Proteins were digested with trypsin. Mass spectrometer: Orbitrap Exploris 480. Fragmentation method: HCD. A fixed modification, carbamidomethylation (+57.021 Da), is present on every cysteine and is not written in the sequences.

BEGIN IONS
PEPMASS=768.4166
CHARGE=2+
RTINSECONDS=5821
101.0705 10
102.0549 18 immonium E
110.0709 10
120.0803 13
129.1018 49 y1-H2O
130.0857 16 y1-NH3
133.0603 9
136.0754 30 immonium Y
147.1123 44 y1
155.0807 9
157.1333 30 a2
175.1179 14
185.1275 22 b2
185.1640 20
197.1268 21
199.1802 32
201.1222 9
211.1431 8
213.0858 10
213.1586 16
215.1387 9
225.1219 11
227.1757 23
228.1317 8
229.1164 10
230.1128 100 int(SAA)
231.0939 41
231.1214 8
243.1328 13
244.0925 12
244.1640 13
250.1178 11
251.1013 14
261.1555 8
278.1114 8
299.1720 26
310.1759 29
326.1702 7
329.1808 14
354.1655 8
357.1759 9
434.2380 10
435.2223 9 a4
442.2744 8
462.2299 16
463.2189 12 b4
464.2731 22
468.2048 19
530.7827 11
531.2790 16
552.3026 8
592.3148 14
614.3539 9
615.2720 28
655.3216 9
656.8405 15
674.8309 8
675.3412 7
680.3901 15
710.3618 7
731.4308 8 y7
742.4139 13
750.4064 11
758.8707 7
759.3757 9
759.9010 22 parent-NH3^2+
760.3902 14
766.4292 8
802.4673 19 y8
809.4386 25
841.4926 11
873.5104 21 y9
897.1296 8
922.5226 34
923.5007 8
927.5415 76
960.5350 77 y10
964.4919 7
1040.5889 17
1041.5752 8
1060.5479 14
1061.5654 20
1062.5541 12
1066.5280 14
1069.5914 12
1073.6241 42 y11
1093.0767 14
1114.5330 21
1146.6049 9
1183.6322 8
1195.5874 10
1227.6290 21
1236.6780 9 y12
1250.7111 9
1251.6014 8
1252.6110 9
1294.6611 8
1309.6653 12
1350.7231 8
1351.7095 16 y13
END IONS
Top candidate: ALN(+0.98)YISAAEAASLIK
Est. probability: 75%
Other possibilities: ALNYISAAEAASLIK selected as M+1, probability 15%
Observed mass: 1534.819 Da